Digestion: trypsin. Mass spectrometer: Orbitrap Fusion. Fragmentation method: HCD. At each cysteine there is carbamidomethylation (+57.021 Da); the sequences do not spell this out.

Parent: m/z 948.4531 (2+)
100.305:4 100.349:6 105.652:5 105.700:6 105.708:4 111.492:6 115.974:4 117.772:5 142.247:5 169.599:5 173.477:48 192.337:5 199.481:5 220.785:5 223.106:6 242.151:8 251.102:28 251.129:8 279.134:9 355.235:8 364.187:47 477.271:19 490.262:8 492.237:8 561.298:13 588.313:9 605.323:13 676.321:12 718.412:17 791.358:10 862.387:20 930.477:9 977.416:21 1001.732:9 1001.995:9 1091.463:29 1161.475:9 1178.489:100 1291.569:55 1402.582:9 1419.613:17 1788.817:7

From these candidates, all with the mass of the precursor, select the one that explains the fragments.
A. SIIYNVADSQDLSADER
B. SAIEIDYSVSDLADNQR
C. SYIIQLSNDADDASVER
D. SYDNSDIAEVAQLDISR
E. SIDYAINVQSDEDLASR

Final answer: C, SYIIQLSNDADDASVER.

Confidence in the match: almost certain
Identified fragments: 490.262 = y4 | 561.298 = y5 | 676.321 = y6 | 791.358 = y7 | 862.387 = y8 | 977.416 = y9 | 1091.463 = y10 | 1178.489 = y11 | 1291.569 = y12 | 251.102 = b2 | 364.187 = b3 | 477.271 = b4 | 605.323 = b5 | 718.412 = b6 | 1161.475 = y11-NH3 | 223.106 = a2 | 242.151 = int. IQ | 355.235 = int. IIQ